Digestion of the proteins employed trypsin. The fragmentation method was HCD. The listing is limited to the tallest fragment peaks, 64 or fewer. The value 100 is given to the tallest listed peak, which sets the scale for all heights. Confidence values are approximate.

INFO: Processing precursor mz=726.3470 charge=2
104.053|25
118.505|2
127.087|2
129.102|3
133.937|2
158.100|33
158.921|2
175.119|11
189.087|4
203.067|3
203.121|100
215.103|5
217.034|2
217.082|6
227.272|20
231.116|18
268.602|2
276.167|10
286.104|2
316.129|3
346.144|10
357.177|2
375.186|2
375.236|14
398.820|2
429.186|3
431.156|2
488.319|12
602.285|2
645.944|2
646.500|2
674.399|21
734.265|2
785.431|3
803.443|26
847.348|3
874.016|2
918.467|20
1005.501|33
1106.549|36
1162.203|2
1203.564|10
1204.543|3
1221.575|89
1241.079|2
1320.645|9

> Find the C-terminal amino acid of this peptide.
Arginine, R.

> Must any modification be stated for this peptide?
No modifications to list.

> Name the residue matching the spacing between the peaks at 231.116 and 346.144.
Difference 115.028, in line with aspartate (D) (residue mass 115.027).

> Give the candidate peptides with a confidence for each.
MVDTSDEWIVTR
Reliability: almost certain, 99%

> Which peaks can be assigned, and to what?
imm. M = 104.053 | y1 = 175.119 | int TS = 189.087 | int SD = 203.067 | a2 = 203.121 | int VD = 215.103 | int DT = 217.082 | b2 = 231.116 | y2 = 276.167 | int EW = 316.129 | b3 = 346.144 | y3 = 375.236 | int DEW = 431.156 | y4 = 488.319 | y10-18^2+ = 602.285 | y5 = 674.399 | y6-18 = 785.431 | y6 = 803.443 | y7 = 918.467 | y8 = 1005.501 | y9 = 1106.549 | y10-18 = 1203.564 | y10-17 = 1204.543 | y10 = 1221.575 | y11 = 1320.645